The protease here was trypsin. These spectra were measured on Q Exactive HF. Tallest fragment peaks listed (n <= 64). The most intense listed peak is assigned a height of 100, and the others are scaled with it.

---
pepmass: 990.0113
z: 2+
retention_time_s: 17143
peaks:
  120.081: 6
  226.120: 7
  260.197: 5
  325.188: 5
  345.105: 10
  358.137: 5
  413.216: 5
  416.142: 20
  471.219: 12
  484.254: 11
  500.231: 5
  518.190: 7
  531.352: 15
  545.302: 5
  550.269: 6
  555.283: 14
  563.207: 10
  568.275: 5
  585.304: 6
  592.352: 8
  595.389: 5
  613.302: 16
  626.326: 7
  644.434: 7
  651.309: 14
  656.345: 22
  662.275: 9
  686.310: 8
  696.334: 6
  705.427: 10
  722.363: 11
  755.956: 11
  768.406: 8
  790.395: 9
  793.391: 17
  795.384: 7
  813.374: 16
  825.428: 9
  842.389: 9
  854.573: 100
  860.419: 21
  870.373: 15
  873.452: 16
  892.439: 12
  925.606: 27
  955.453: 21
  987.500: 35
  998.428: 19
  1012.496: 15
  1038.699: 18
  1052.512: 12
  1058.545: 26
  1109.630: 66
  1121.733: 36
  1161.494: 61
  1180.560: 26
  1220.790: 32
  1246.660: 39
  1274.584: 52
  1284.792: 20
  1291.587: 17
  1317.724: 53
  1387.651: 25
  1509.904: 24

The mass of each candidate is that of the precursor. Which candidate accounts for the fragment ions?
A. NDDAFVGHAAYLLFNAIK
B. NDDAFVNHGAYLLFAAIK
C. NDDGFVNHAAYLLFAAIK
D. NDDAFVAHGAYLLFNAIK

Result: D, NDDAFVAHGAYLLFNAIK.

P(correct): 99%
Fragment ions: 260.197 = y2, 592.352 = y5, 705.427 = y6, 1109.630 = y10, 1317.724 = y12, 345.105 = b3, 416.142 = b4, 563.207 = b5, 662.275 = b6, 870.373 = b8, 998.428 = b10, 1161.494 = b11, 1274.584 = b12, 1387.651 = b13, 860.419 = b16²⁺, 120.081 = immonium F
Likely also present: INQDPQVM(ox)LAPLISIALK (2+), giving 471.219 = b4, 531.352 = y5, 568.275 = b5, 644.434 = y6, 696.334 = b6, 854.573 = y8, 925.606 = y9, 1284.792 = y12, 1509.904 = y14